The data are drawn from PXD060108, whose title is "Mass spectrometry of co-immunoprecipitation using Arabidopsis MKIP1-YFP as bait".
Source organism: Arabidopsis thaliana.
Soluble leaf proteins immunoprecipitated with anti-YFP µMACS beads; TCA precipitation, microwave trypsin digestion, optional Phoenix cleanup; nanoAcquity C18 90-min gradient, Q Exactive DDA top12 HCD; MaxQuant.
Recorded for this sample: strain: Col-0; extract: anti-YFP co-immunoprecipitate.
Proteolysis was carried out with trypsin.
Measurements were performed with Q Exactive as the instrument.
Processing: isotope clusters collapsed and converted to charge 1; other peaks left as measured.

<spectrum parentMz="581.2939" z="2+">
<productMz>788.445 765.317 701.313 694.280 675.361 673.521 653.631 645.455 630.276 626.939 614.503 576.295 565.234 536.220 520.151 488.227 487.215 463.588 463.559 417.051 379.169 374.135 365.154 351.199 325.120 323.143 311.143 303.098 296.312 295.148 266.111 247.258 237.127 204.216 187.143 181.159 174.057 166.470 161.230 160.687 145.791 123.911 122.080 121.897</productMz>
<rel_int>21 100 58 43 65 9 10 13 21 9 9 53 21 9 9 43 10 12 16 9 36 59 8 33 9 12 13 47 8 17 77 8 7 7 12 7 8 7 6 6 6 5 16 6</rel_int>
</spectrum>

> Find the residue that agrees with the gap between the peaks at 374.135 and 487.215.
The gap is 113.080, which matches leucine or isoleucine (L/I), residue mass 113.084.

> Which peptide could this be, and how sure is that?
[Acetyl]-MEALVVDAGSK
P(correct): 99%

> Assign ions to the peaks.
{"576.30": "y6", "675.36": "y7", "788.45": "y8", "174.06": "b1", "303.10": "b2", "374.14": "b3", "487.22": "b4"}

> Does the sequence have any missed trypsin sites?
No, none.

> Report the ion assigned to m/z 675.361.
The ion observed at m/z 675.361 is y7. It represents the last 7 residues (VVDAGSK), charge 1+.

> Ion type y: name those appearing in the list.
y6, y7 and y8.

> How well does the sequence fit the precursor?
The m/z should be 581.2946 in theory, so the error is -1.3 ppm.